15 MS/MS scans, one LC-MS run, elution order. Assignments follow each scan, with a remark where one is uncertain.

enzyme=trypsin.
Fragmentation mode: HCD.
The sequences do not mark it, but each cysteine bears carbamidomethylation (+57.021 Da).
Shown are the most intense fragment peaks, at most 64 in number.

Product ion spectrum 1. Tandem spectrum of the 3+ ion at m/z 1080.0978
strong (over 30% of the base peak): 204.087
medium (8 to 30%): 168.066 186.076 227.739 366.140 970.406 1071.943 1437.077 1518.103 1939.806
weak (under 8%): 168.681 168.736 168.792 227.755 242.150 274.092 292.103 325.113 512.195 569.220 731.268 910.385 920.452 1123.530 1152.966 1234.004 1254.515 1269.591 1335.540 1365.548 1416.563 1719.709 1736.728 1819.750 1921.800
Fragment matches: no assignments
Peptide matches: no peptide assigned

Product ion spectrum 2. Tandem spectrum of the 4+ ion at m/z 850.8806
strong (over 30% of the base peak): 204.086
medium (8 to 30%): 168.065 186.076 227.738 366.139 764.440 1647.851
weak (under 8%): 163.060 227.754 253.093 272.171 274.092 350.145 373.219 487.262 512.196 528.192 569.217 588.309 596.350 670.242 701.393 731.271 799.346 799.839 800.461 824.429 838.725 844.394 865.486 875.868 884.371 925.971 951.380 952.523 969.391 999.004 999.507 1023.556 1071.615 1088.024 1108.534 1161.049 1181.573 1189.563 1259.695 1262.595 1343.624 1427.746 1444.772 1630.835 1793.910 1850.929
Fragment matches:
373.219 y3 +PTR
487.262 y4 +N
588.309 y5 +T
701.393 y6 +I
800.461 y7 +V
1071.615 y10 +GTL
1259.695 y12 +ST
168.065 oxonium HexNAc-2H2O
186.076 oxonium HexNAc-H2O
204.086 oxonium HexNAc
366.139 oxonium HexHexNAc
512.196 oxonium HexHexNAcFuc
528.192 oxonium Hex2HexNAc
824.429 Y1++
925.971 Y2++
999.004 Y2+Fuc++
1088.024 Y4++
1444.772 Y0
1647.851 Y1
1793.910 Y1+Fuc
1850.929 Y2
999.507 Y2+Fuc++ isotope
Peptide matches: {"ANSTGTLVITNPTR, glycosylated (about 1956 Da of glycan, composition uncertain)": "high"}

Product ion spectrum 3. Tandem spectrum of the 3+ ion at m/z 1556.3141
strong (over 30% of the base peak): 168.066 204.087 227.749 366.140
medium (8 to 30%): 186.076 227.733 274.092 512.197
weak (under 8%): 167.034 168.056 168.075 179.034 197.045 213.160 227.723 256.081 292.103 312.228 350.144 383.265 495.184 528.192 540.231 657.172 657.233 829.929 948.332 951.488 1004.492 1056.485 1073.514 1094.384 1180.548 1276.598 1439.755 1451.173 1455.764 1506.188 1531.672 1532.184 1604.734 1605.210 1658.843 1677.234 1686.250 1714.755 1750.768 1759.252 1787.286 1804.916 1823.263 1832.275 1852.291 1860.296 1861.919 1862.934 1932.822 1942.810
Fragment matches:
1073.514 y10
213.160 b2 +VL
312.228 b3 +V
383.265 b4 +A
1056.485 y10-NH3
168.066 oxonium HexNAc-2H2O
186.076 oxonium HexNAc-H2O
204.087 oxonium HexNAc
274.092 oxonium NeuAc-H2O
292.103 oxonium NeuAc
366.140 oxonium HexHexNAc
512.197 oxonium HexHexNAcFuc
528.192 oxonium Hex2HexNAc
657.233 oxonium HexHexNAcNeuAc
829.929 Y1++
1004.492 Y2+Fuc++
1455.764 Y0
1658.843 Y1
1804.916 Y1+Fuc
1861.919 Y2
540.231 int PPSEE
1862.934 Y2 isotope
Peptide matches: {"VLVAPPSEEAN(HexNAc6Hex6Fuc1NeuAc3)TTK with an M+1 precursor": "high"}

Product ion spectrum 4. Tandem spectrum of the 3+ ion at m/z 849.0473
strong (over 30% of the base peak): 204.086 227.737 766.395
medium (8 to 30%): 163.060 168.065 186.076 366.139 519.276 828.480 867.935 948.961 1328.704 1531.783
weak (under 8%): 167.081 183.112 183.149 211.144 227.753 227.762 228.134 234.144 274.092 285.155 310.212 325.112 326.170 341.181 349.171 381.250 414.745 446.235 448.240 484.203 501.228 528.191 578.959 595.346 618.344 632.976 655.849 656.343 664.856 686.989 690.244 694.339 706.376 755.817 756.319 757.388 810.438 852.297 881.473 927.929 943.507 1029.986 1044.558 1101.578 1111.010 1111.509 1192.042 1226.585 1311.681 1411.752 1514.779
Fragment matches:
234.144 y2 +SK
349.171 y3 +D
448.240 y4 +V
519.276 y5 +A
618.344 y6 +V
828.480 y8 +PI
414.745 y8++
943.507 y9 +D
1044.558 y10 +T
1101.578 y11 +G
228.134 b2 +LN
285.155 b3 +G
501.228 b5 +TD
810.438 b8 +PIV
881.473 b9 +A
484.203 b5-NH3
694.339 b7-NH3
168.065 oxonium HexNAc-2H2O
186.076 oxonium HexNAc-H2O
204.086 oxonium HexNAc
366.139 oxonium HexHexNAc
528.191 oxonium Hex2HexNAc
578.959 Y2+++
632.976 Y3+++
664.856 Y0++
686.989 Y4+++
766.395 Y1++
867.935 Y2++
948.961 Y3++
1029.986 Y4++
1111.010 Y5++
1328.704 Y0
1531.783 Y1
183.149 int PI-CO
211.144 int PI
310.212 int PIV
326.170 int DPI
381.250 int PIVA
595.346 int PIVAVD
1111.509 Y5++ isotope
Peptide matches: {"LN(HexNAc2Hex5)GTDPIVAVDSK": "high"}

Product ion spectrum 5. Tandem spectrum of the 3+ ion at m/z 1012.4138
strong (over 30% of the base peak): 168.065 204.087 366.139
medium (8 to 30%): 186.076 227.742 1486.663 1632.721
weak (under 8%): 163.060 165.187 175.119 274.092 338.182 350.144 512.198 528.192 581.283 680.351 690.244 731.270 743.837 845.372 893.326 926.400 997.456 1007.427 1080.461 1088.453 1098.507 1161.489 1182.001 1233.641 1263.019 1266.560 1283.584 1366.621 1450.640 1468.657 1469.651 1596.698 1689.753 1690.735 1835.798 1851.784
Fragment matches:
175.119 y1 +R
338.182 y2 +Y
581.283 y4 +GW
680.351 y5 +V
997.456 y8 +GME
1098.507 y9 +T
168.065 oxonium HexNAc-2H2O
186.076 oxonium HexNAc-H2O
204.087 oxonium HexNAc
274.092 oxonium NeuAc-H2O
366.139 oxonium HexHexNAc
528.192 oxonium Hex2HexNAc
743.837 Y1++
845.372 Y2++
926.400 Y3++
1007.427 Y4++
1088.453 Y5++
1283.584 Y0
1486.663 Y1
1689.753 Y2
1851.784 Y3
Peptide matches: {"NATGMEVGWYR with an N-glycan of about 1752 Da, composition not settled": "high"}

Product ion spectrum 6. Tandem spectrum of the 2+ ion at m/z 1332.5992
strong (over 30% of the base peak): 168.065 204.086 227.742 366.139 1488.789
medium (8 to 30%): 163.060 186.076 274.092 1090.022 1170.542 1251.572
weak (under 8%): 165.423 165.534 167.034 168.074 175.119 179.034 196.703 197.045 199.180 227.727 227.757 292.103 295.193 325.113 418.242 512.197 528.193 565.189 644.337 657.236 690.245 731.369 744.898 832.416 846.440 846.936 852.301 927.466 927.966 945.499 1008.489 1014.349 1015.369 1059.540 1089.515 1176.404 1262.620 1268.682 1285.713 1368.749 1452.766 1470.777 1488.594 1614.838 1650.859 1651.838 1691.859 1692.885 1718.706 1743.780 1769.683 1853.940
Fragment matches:
175.119 y1 +R
418.242 y4 +ATA
644.337 y6 +PE
731.369 y7 +S
832.416 y8 +T
945.499 y9 +L
1059.540 y10 +N
199.180 a2
168.065 oxonium HexNAc-2H2O
186.076 oxonium HexNAc-H2O
204.086 oxonium HexNAc
366.139 oxonium HexHexNAc
528.193 oxonium Hex2HexNAc
744.898 Y1++
846.440 Y2++
927.466 Y3++
1008.489 Y4++
1089.515 Y5++
1285.713 Y0
1488.789 Y1
1691.859 Y2
846.936 Y2++ isotope
927.966 Y3++ isotope
1090.022 Y5++ isotope
Peptide matches: {"LLNLTSPEATAR carrying about 1378 Da of N-glycan of unsettled composition": "high"}

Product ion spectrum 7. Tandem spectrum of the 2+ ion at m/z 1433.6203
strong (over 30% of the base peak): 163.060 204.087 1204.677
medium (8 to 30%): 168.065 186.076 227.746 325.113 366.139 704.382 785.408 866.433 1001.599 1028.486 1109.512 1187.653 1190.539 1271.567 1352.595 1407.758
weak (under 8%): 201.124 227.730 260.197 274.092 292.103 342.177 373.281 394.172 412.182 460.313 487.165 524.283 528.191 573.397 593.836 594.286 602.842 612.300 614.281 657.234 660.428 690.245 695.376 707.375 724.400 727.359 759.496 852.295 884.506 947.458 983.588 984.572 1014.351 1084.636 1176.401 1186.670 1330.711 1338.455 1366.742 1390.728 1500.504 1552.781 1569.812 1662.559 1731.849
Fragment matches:
260.197 y2 +LK
373.281 y3 +I
460.313 y4 +S
573.397 y5 +L
660.428 y6 +S
759.496 y7 +V
342.177 b3 +QNV
412.182 b4-NH3
524.283 b5-H2O
612.300 b6-NH3
724.400 b7-H2O
168.065 oxonium HexNAc-2H2O
186.076 oxonium HexNAc-H2O
204.087 oxonium HexNAc
366.139 oxonium HexHexNAc
528.191 oxonium Hex2HexNAc
602.842 Y1++
704.382 Y2++
785.408 Y3++
866.433 Y4++
947.458 Y5++
1001.599 Y0
1204.677 Y1
1407.758 Y2
1569.812 Y3
1731.849 Y4
201.124 int SL
Peptide matches: {"QNVSLSILK plus an N-glycan near 1865 Da; its composition is open": "high"}

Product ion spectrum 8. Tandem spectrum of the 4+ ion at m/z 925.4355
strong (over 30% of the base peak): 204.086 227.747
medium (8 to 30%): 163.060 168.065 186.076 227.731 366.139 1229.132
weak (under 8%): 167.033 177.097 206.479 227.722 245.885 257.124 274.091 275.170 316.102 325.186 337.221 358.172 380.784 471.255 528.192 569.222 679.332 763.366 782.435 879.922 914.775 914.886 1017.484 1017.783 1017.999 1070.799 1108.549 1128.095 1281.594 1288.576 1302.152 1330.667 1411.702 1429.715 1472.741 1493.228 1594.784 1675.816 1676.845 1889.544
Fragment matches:
275.170 y2 +QK
763.366 y6
1472.741 y13
471.255 b4
782.435 b7 +PLT
325.186 b3-H2O
168.065 oxonium HexNAc-2H2O
186.076 oxonium HexNAc-H2O
204.086 oxonium HexNAc
366.139 oxonium HexHexNAc
528.192 oxonium Hex2HexNAc
1229.132 Y1++
1302.152 Y1+Fuc++
1330.667 Y2++
1411.702 Y3++
257.124 int QQ
358.172 int TQQ
Peptide matches: {"ITQQPLTPASQVN(HexNAc4Hex3Fuc1)LTCQVQK": "high"}

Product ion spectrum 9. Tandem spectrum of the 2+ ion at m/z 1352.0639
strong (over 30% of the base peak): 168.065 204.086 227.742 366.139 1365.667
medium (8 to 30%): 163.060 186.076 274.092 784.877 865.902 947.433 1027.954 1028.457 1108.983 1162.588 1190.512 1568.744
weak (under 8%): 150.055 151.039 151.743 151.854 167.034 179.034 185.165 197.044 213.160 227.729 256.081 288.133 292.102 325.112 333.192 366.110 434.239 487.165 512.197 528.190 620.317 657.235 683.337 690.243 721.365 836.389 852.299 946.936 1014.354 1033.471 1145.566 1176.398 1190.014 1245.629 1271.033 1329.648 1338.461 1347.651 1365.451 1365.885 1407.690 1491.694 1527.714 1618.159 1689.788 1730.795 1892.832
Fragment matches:
333.192 y2 +WK
434.239 y3 +T
620.317 y4 +W
721.365 y5 +T
836.389 y6 +D
213.160 b2 +VI
185.165 a2
168.065 oxonium HexNAc-2H2O
186.076 oxonium HexNAc-H2O
204.086 oxonium HexNAc
366.139 oxonium HexHexNAc
528.190 oxonium Hex2HexNAc
683.337 Y1++
784.877 Y2++
865.902 Y3++
946.936 Y4++
1027.954 Y5++
1162.588 Y0
1365.667 Y1
1568.744 Y2
1730.795 Y3
288.133 int TW
947.433 Y4++ isotope
1028.457 Y5++ isotope
Peptide matches: {"VINDTWTWK, glycosylated (about 1541 Da of glycan, composition uncertain)": "high"}

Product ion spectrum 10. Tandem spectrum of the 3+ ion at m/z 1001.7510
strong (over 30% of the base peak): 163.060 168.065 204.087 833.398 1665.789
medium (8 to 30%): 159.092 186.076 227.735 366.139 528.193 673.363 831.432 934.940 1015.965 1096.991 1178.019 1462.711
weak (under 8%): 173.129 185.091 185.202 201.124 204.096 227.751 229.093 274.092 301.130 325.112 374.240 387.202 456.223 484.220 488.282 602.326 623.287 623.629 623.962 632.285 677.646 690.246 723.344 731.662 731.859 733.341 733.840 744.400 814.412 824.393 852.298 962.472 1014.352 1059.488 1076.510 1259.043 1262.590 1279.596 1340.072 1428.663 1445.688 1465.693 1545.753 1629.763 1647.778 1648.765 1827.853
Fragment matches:
374.240 y3 +NIK
488.282 y4 +N
602.326 y5 +N
673.363 y6 +A
744.400 y7 +A
831.432 y8 +S
962.472 y9 +M
1076.510 y10 +N
1262.590 y11 +W
201.124 b2 +SL
387.202 b3 +W
632.285 b5 +NM
814.412 y8-NH3
1059.488 y10-NH3
623.287 y11-NH3++
484.220 b4-NH3
173.129 a2
168.065 oxonium HexNAc-2H2O
186.076 oxonium HexNAc-H2O
204.087 oxonium HexNAc
366.139 oxonium HexHexNAc
528.193 oxonium Hex2HexNAc
623.629 Y2+++
677.646 Y3+++
731.662 Y4+++
731.859 Y0++
833.398 Y1++
934.940 Y2++
1015.965 Y3++
1096.991 Y4++
1178.019 Y5++
1462.711 Y0
1665.789 Y1
229.093 int NN
301.130 int WN
456.223 int NNNI
159.092 immonium W
623.962 Y2+++ isotope
Peptide matches: {"SLWN(HexNAc2Hex7)MSAANNNIK": "high"}

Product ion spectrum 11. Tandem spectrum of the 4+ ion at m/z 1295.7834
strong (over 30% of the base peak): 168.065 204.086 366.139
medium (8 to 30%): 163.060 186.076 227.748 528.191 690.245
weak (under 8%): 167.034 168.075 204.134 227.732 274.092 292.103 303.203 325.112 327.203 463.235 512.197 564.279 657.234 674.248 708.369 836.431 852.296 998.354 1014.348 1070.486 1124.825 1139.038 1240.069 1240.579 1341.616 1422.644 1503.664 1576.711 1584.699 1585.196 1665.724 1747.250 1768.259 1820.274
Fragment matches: no assignments
Peptide matches: unidentified

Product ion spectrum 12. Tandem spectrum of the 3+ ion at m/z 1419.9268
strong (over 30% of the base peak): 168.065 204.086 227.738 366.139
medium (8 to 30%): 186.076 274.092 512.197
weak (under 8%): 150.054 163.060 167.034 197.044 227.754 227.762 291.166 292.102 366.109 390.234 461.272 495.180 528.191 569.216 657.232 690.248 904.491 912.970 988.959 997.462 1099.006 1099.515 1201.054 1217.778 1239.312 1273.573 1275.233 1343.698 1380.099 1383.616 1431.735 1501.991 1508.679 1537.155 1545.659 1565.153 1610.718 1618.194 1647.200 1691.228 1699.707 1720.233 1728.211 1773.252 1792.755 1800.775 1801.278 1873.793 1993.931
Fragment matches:
291.166 y3 +SGK
390.234 y4 +V
461.272 y5 +A
904.491 y9
1343.698 y13
168.065 oxonium HexNAc-2H2O
186.076 oxonium HexNAc-H2O
204.086 oxonium HexNAc
274.092 oxonium NeuAc-H2O
292.102 oxonium NeuAc
366.139 oxonium HexHexNAc
512.197 oxonium HexHexNAcFuc
528.191 oxonium Hex2HexNAc
657.232 oxonium HexHexNAcNeuAc
997.462 Y0++
1099.006 Y1++
1273.573 Y2+Fuc++
1993.931 Y0
1099.515 Y1++ isotope
Peptide matches: {"TN(HexNAc5Hex5Fuc1NeuAc1)STCSPNLDACLVAVSGK with an M+1 precursor": "high"}

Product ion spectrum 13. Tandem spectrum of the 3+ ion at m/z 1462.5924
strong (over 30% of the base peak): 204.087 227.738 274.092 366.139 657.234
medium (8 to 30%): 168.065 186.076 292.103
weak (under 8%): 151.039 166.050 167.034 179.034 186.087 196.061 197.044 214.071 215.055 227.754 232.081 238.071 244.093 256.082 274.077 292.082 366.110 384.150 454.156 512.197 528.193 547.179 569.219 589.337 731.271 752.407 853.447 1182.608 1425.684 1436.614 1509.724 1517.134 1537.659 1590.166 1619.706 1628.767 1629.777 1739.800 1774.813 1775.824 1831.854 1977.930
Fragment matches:
589.337 y5
752.407 y6 +Y
853.447 y7 +T
1182.608 y10 +SLE
244.093 b2 +NE
168.065 oxonium HexNAc-2H2O
186.076 oxonium HexNAc-H2O
204.087 oxonium HexNAc
274.092 oxonium NeuAc-H2O
292.103 oxonium NeuAc
366.139 oxonium HexHexNAc
512.197 oxonium HexHexNAcFuc
528.193 oxonium Hex2HexNAc
657.234 oxonium HexHexNAcNeuAc
1425.684 Y0
1628.767 Y1
1831.854 Y2
1629.777 Y1 isotope
Peptide matches: {"N(HexNAc7Hex5Fuc1NeuAc2)ESLETYPLTMK": "high"}

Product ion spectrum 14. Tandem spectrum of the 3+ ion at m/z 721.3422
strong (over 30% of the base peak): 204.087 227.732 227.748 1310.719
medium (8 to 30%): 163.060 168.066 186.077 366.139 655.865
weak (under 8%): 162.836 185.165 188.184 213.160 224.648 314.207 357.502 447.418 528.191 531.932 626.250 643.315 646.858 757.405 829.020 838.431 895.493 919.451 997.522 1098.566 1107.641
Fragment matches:
895.493 y8
213.160 b2 +VL
314.207 b3 +T
185.165 a2
168.066 oxonium HexNAc-2H2O
186.077 oxonium HexNAc-H2O
204.087 oxonium HexNAc
366.139 oxonium HexHexNAc
528.191 oxonium Hex2HexNAc
655.865 Y1++
757.405 Y2++
838.431 Y3++
919.451 Y4++
1107.641 Y0
1310.719 Y1
Peptide matches: {"VLTLAN(HexNAc2Hex4)FTTK": "high"}

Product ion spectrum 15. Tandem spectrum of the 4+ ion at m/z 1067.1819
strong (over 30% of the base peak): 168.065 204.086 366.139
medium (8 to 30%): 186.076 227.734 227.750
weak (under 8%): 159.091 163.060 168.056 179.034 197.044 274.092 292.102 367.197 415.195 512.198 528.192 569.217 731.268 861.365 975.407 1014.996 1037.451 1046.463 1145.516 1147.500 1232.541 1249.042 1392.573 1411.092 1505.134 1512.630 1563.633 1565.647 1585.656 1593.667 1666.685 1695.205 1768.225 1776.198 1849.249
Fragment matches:
367.197 y3 +GYK
861.365 y7
975.407 y8 +N
1145.516 y10 +GL
1232.541 y11 +S
1392.573 y12 +C
1563.633 y14 +GN
415.195 b3 +LDW
168.065 oxonium HexNAc-2H2O
186.076 oxonium HexNAc-H2O
204.086 oxonium HexNAc
366.139 oxonium HexHexNAc
512.198 oxonium HexHexNAcFuc
528.192 oxonium Hex2HexNAc
1147.500 Y1++
1249.042 Y2++
1411.092 Y4++
159.091 immonium W
Peptide matches: {"LDWLGNCSGLNDESYGYK with an N-glycan of about 2175 Da, composition not settled": "high"}